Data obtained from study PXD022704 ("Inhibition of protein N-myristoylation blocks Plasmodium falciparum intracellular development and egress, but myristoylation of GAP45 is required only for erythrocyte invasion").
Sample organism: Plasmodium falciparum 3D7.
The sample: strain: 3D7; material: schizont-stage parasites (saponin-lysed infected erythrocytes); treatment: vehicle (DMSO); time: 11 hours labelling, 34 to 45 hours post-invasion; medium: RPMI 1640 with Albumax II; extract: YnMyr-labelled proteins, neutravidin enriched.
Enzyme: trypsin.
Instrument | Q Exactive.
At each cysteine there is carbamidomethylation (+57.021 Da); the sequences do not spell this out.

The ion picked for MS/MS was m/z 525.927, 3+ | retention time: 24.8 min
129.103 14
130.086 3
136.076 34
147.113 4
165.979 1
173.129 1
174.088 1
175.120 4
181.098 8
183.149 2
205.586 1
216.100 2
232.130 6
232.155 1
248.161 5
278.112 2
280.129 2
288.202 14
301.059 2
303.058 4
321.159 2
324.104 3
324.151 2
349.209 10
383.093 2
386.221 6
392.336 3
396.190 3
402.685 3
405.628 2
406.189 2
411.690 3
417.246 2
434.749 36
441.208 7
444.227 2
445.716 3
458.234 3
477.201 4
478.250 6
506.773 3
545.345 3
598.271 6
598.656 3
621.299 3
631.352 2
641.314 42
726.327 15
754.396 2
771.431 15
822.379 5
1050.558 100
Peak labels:
- y1, 147.113
- y2, 248.161
- y3, 349.209
- y4, 478.250
- y5, 641.314
- y5++, 321.159
- y6, 754.396
- b4, 458.234
- b5, 621.299
- b7, 822.379
- b7++, 411.690
- y1-H2O, 129.103
- y1-NH3, 130.086
- b4-NH3, 441.208
- b7-H2O++, 402.685
- immonium Y, 136.076
Best candidate: KSQNYNSLYETTK, very strong
Modified residues: none; Molecular formula: C68H106N18O25; Intensity explained: 35%; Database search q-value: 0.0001; Taxon: Plasmodium falciparum